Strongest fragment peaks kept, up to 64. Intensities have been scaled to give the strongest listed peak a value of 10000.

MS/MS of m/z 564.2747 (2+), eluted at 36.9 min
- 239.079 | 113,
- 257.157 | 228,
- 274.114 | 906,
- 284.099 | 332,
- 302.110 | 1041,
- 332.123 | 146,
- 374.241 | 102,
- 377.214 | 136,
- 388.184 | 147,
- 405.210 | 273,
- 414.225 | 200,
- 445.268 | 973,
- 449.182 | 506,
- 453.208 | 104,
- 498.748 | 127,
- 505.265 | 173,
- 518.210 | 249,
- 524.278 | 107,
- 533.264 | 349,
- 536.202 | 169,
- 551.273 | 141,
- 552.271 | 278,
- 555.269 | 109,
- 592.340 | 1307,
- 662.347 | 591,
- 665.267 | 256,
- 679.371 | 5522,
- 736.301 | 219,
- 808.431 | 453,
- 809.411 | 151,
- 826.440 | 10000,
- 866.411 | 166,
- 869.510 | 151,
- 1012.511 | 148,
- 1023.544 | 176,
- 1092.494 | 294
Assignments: 257.157 y2-H2O; 274.114 a2; 284.099 b2-H2O; 302.110 b2; 374.241 y3; 405.210 y7-NH3++; 445.268 y4; 449.182 b3; 453.208 internal-FSFA; 518.210 b4-H2O; 536.202 b4; 555.269 precursor-H2O++; 592.340 y5; 662.347 y6-NH3; 665.267 b5-H2O; 679.371 y6; 736.301 b6-H2O; 808.431 y7-H2O; 809.411 y7-NH3; 826.440 y7; 1012.511 y8
Best candidate: DWFSFAVQK
Estimated confidence: confident
Modified residues: none
Formula: C55H74N12O14
Error: -8.8 ppm
Cleavages seen: 6 of 8
Protein's organism: Periconia digitata
Neutral mass: 1126.535 Da
Residues whose order the peaks leave open: V7-K9

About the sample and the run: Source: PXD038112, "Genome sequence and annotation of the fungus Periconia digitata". In terms of species, the sample is from Periconia digitata. Sample conditions: strain: Y3 (CNCM I-4278); material: mycelium. The sample was digested using trypsin. Tandem mass spectra were obtained on timsTOF Pro.